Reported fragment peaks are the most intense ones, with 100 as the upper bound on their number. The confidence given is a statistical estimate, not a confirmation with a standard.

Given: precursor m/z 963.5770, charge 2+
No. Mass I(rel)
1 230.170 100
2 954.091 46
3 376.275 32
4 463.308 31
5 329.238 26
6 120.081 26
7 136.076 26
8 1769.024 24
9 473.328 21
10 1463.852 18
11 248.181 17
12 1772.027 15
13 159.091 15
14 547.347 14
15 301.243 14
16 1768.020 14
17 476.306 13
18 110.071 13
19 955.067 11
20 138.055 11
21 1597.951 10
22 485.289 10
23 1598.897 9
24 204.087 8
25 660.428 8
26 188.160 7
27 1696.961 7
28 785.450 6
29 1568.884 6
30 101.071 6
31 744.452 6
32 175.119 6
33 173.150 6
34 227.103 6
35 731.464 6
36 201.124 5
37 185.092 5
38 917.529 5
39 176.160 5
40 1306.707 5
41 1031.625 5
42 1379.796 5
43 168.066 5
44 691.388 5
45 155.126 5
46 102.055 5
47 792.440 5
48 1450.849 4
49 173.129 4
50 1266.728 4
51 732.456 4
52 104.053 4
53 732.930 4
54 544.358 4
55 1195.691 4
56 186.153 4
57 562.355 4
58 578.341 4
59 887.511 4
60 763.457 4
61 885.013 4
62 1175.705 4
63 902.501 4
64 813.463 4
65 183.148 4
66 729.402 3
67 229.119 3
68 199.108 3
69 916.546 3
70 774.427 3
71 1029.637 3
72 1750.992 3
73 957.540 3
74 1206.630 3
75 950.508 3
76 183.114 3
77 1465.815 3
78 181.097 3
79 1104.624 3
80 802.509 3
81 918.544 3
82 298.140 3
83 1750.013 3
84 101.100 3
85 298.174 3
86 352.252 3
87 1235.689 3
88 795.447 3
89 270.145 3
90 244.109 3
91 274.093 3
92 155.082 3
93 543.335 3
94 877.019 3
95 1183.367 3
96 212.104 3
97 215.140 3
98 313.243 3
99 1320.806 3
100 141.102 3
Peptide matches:
* (+229.16)-VFALAANLIAIDSK(+229.16) + a sodium ion in place of a proton (+21.982 Da) (site open) (90%)
Fragment matches: 120.081 = imm(F) | 230.170 = cleaved tag | 301.243 = a1 | 329.238 = b1 | 376.275 = y1 | 463.308 = y2 | 476.306 = b2 | 547.347 = b3 | 660.428 = b4 | 731.464 = b5 | 802.509 = b6 | 916.546 = b7 | 955.067 = precursor-NH3(2+) | 1029.637 = b8 | 1195.691 = y9 | 1266.728 = y10 | 1379.796 = y11 | 1450.849 = y12 | 1463.852 = b12

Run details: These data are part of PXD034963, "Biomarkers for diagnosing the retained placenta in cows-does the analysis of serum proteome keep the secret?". The sample was taken from Bos taurus. The study asked whether the serum proteome of dairy cows reveals biomarkers of retained placenta. Serum collected 12-24 h after calving from 9 cows with retained placenta and 6 with physiologic puerperium was compared by TMT-labelled LC-MS/MS, with each run holding five samples plus a pooled internal standard. The sample: material: serum; time: 12-24 h after calving; mixed groups: retained placenta and physiologic puerperium samples plus pooled internal standard. Proteins were cut into peptides with trypsin. What were the spectra measured on? Q Exactive.